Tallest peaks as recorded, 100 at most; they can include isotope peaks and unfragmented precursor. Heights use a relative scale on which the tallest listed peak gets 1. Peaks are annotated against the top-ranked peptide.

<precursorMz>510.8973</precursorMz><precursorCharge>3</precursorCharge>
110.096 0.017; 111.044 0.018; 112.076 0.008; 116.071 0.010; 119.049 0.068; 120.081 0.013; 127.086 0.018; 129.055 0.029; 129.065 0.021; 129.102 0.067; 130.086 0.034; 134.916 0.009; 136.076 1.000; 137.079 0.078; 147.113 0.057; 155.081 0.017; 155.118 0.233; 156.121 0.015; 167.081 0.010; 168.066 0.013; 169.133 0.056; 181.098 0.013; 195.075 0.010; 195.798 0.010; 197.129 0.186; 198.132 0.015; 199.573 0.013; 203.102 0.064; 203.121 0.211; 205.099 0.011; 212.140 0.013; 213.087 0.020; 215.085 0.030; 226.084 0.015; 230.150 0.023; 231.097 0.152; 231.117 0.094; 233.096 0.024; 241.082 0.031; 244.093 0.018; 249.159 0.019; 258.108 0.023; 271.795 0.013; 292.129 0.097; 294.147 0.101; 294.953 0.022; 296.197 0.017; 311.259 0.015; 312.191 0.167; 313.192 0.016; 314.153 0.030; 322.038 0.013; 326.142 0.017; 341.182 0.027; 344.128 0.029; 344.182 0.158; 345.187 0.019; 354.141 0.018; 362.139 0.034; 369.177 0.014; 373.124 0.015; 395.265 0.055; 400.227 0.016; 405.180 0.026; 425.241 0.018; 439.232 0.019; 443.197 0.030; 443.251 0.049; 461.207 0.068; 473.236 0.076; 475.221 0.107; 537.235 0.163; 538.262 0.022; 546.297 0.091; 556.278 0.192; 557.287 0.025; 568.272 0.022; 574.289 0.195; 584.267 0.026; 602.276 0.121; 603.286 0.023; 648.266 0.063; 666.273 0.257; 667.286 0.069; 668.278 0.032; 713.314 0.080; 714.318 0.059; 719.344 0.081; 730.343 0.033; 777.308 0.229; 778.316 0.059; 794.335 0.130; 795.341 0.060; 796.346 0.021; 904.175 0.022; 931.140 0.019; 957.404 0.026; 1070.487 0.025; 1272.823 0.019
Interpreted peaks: 147.113 -> y1 +K, 294.147 -> y2 +M[Oxidation], 537.235 -> y4 +NE, 666.273 -> y5 +E, 794.335 -> y6 +Q, 957.404 -> y7 +Y, 1070.487 -> y8 +L, 231.117 -> b2 +VM, 461.207 -> b4 +TE, 574.289 -> b5 +L, 129.102 -> y1-H2O, 130.086 -> y1-NH3, 230.150 -> y2-CH4SO, 405.180 -> y3-H2O, 473.236 -> y4-CH4SO, 602.276 -> y5-CH4SO, 648.266 -> y5-H2O, 777.308 -> y6-NH3, 314.153 -> b3-H2O, 443.197 -> b4-H2O, 556.278 -> b5-H2O, 719.344 -> b6-H2O, 203.121 -> a2, 546.297 -> a5, 203.102 -> internal-TE-CO, 205.099 -> internal-MT-CO, 213.087 -> internal-TE-H2O, 215.085 -> internal-MT-H2O, 226.084 -> internal-EN-H2O, 231.097 -> internal-TE, 233.096 -> internal-MT, 244.093 -> internal-EN, 258.108 -> internal-QE, 292.129 -> internal-YQ, 344.128 -> internal-MTE-H2O, 344.182 -> internal-TEL, 362.139 -> internal-MTE, 475.221 -> internal-MTEL, 136.076 -> immonium Y, 137.079 -> immonium Y iso1, 345.187 -> internal-TEL iso1, 778.316 -> y6-NH3 iso1, 795.341 -> y6 iso1, 796.346 -> y6 iso2
ID: VMTELYQENEM[Oxidation]K [firm]
Modifications: oxidation on M11; Chemical formula: C64H103N15O24S2; Mass error: -2.7 ppm; Neutral mass: 1529.670 Da; Residues whose order the peaks leave open: V1-M2, T3-E4, N9-E10

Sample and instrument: The sample derives from Homo sapiens. The proteins had been digested by trypsin. How were the ions fragmented? By HCD.